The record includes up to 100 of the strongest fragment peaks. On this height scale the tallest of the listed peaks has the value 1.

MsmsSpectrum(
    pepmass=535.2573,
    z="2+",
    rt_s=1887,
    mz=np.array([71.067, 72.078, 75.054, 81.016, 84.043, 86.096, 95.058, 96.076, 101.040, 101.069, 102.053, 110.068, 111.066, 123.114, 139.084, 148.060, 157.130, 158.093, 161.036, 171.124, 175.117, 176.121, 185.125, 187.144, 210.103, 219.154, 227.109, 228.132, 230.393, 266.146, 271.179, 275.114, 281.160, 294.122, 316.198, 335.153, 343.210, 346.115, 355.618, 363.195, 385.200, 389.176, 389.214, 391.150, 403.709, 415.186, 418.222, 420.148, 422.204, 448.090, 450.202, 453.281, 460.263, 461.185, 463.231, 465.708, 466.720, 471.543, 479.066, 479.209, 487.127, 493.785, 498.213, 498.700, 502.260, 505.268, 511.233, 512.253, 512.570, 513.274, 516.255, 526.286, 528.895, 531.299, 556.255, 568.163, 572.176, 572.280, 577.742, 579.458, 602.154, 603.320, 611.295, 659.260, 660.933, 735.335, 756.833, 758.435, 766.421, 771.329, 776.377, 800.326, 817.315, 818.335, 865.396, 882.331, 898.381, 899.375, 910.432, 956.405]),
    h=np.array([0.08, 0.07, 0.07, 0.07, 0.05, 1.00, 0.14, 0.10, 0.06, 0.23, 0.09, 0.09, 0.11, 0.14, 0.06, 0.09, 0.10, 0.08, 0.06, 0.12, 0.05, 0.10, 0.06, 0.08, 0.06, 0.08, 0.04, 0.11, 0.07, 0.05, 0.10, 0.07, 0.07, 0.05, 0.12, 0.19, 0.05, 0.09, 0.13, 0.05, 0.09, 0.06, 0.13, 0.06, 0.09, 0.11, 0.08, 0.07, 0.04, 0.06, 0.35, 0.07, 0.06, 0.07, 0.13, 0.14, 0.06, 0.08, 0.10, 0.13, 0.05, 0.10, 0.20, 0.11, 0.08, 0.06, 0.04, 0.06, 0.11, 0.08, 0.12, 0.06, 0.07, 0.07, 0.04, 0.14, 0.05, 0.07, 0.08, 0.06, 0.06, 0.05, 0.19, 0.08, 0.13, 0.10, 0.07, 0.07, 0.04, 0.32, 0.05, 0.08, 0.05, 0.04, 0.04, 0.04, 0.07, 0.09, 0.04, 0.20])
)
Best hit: IGQC[Carbamidomethyl]IYC[Carbamidomethyl]R (90%)
Modifications: carbamidomethylation on C4 and carbamidomethylation on C7
Molecular formula: C44H72N14O13S2
Calculated mass: 1068.4845 Da
Cleavages seen: 7 of 7
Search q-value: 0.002
Protein: (4Fe-4S)-binding protein (nuoI, I3R388)
Position in protein: 79-86
Protein's organism: Haloferax mediterranei
Precursor neutral mass: 1068.500 Da
Cleavage: one end was not made by the enzyme
Order taken from the database: none
Fragment assignments:
| m/z | ion |
|---|---|
| 175.117 | y1+ |
| 335.153 | y2+ |
| 498.213 | y3+ |
| 611.295 | y4+ |
| 771.329 | y5+ |
| 899.375 | y6+ |
| 450.202 | y6++ |
| 956.405 | y7+ |
| 572.280 | b5+ |
| 735.335 | b6+ |
| 158.093 | y1-NH3+ |
| 281.160 | b3-H2O+ |
| 271.179 | a3+ |
| 346.115 | int. GQC[Carbamidomethyl] |
| 84.043 | Q-NH3 immonium |
| 86.096 | L/I immonium |

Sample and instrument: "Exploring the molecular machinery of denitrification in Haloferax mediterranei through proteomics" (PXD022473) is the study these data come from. Species of origin: Haloferax mediterranei ATCC 33500. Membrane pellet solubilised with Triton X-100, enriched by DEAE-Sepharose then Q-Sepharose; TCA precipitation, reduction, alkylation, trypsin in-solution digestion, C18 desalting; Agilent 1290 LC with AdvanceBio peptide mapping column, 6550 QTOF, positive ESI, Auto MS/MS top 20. Sample conditions: strain: R-4 (ATCC 33500); material: membrane fraction (detergent micelles); genotype: wild type; treatment: anaerobic with 50 mM nitrate (denitrifying); time: 6 days anaerobic incubation; medium: 20% salt water with 0.5% yeast extract; extract: Triton X-100 solubilised membrane proteins; method: reversed-phase peptide LC, positive ESI QTOF, Auto MS/MS. Cleavage enzyme: trypsin. Fragmented using CID.